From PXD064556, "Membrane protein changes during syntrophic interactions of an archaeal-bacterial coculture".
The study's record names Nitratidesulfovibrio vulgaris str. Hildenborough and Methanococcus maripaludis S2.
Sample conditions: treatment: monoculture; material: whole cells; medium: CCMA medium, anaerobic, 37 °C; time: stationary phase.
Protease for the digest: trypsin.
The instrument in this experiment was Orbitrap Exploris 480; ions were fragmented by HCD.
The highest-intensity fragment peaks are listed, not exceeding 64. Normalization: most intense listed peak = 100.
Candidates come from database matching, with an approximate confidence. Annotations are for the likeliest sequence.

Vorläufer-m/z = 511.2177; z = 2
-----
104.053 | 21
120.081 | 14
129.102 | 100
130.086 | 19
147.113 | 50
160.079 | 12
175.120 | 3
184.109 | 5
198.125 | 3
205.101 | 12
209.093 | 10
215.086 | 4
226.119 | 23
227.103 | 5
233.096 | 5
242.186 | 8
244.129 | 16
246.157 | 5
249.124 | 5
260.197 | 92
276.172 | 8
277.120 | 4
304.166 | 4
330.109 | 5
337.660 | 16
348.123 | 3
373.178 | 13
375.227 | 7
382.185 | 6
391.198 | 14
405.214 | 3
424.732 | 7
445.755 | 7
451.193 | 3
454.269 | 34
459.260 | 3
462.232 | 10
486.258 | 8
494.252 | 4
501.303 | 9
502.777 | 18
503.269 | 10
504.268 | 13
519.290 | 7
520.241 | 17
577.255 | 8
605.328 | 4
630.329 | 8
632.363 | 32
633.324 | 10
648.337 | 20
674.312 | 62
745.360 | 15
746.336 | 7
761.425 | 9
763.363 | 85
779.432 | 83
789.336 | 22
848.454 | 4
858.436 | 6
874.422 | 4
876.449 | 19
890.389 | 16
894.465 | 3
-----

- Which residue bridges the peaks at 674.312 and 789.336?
  Subtraction gives 115.024, which matches the residue mass of aspartate (D) (115.027).

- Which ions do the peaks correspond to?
  104.053 immonium M; 175.120 y1; 205.101 a2; 215.086 b2-18; 233.096 b2; 246.157 y2; 330.109 b3-18; 337.660 y6^2+; 348.123 b3; 462.232 y4; 577.255 y5; 674.312 y6; 789.336 y7; 890.389 y8

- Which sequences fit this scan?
  - MTDPDSEAR [99%]
Probably co-isolated: DKFKEDIK (2+), giving 147.113 y1; 244.129 b2; 260.197 y2; 375.227 y3; 391.198 b3; 504.268 y4; 519.290 b4; 632.363 y5; 648.337 b5; 763.363 b6; 779.432 y6; 876.449 b7